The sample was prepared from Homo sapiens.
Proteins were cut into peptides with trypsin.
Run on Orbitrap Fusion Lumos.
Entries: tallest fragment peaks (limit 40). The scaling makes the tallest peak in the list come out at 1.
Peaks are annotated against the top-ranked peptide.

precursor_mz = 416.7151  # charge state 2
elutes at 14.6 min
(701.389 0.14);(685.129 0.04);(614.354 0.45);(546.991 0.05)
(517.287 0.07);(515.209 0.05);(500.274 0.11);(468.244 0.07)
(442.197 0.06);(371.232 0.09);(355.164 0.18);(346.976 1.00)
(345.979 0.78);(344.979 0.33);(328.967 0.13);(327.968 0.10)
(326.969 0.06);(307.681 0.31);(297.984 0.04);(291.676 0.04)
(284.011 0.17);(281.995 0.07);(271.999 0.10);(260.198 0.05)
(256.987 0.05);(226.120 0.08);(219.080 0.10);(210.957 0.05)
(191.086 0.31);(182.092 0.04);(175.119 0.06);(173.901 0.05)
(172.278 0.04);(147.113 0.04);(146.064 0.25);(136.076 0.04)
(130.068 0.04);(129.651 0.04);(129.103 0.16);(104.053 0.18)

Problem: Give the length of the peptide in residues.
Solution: 7 amino acid residues.

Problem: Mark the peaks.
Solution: 104.053: M immonium, 129.103: y1-H2O, 147.113: y1, 191.086: a2, 219.080: b2, 260.198: y2, 307.681: y5(2+), 355.164: PQE internal, 371.232: y3-H2O, 442.197: SPQE internal, 500.274: y4-NH3, 614.354: y5, 701.389: y6

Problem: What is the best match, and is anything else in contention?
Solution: MSPQELK
ID confidence: 90%